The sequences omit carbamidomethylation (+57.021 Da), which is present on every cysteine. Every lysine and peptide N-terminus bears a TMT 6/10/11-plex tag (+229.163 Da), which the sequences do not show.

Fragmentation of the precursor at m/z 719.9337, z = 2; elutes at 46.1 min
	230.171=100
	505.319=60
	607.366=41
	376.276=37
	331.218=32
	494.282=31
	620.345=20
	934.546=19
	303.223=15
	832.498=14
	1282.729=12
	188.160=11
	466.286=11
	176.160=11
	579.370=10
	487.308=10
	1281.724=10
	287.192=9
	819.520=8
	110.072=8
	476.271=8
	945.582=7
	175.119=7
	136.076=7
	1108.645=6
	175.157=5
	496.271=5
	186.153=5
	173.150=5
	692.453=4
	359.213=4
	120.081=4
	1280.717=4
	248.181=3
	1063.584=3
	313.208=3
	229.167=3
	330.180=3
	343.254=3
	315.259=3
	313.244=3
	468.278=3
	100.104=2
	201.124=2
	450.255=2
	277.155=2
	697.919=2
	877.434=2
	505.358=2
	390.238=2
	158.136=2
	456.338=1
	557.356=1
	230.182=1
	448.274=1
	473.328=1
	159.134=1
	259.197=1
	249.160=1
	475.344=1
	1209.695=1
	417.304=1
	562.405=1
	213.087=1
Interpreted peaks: 376.28 [y1] | 505.32 [y2] | 620.35 [y3] | 832.50 [y5] | 945.58 [y6] | 1108.65 [y7] | 331.22 [b1] | 494.28 [b2] | 607.37 [b3] | 819.52 [b5] | 934.55 [b6] | 1063.58 [b7] | 487.31 [y2-H2O] | 476.27 [b2-H2O] | 303.22 [a1] | 466.29 [a2] | 579.37 [a3] | 249.16 [int YL-CO] | 277.16 [int YL] | 390.24 [int YLL] | 136.08 [Y immonium] | 230.17 [intact tag]
Best match: TYLLVDEK
P(correct): 0.99
Elemental formula: C61[13C]8H113N11[15N]2O19 | Monoisotopic mass: 1437.8485 Da | Precursor mass error: +3.0 ppm | Matched intensity: 74% | Backbone bonds with an ion: 6 of 7 | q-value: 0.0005 | Species: Mus musculus | Residues the ladder does not order: L4-V5

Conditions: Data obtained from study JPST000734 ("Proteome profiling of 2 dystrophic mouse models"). Organism: Mus musculus. Sample details: strain: C57BL/6 background; material: tibialis anterior muscle; health: mixed: healthy and Duchenne muscular dystrophy models; multiplexed genotypes: wild type, mdx, mdx52 (3 mice each); fraction: IEF fraction 49. Proteins were cut into peptides with trypsin. The instrument in this experiment was Q Exactive; ions were fragmented by HCD.